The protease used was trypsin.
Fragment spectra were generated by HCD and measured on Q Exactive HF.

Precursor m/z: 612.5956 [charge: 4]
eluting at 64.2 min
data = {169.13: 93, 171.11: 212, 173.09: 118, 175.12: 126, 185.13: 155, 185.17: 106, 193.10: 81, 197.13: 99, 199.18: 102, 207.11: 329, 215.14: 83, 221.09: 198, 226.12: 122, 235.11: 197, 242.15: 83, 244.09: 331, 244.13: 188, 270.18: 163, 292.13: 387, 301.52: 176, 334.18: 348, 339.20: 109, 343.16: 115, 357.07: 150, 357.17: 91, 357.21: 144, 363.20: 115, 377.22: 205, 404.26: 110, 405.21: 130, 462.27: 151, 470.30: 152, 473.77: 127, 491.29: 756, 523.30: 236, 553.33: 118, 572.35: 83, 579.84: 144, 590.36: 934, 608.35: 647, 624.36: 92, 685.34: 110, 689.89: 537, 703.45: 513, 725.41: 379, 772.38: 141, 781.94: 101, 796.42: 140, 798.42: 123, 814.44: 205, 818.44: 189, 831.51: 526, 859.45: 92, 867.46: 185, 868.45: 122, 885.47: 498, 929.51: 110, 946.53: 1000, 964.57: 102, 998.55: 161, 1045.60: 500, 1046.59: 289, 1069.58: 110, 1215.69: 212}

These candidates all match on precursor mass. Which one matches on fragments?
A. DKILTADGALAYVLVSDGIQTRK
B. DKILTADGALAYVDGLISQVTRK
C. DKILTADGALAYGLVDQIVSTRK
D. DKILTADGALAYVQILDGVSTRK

Chosen: C (DKILTADGALAYGLVDQIVSTRK). Matching the b and y ions to the spectrum gives 13 for A, 14 for B, 23 for C and 16 for D.

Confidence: 99%
Marked peaks:
ion	m/z
internal GL	171.11
internal TA	173.09
internal AL	185.13
internal YG-28	193.10
internal LT-18	197.13
internal AY-28	207.11
internal LT	215.14
internal YG	221.09
b2-18	226.12
internal AY	235.11
internal QI	242.15
internal DQ	244.09
b2	244.13
internal GLV	270.18
internal AYG	292.13
internal YGL	334.18
b3-18	339.20
internal VDQ	343.16
b3	357.21
y3	404.26
b4	470.30
y8^2	473.77
y4	491.29
y9^2	523.30
b5-18	553.33
y5-18	572.35
y10^2	579.84
y5	590.36
y11^2	608.35
y12^2	689.89
y6	703.45
y13^2	725.41
y14^2	781.94
b8-18	796.42
b8	814.44
y7	831.51
b9-18	867.46
b9-17	868.45
b9	885.47
b18^2	929.51
y8	946.53
b10	998.55
y9	1045.60
b11	1069.58
y11	1215.69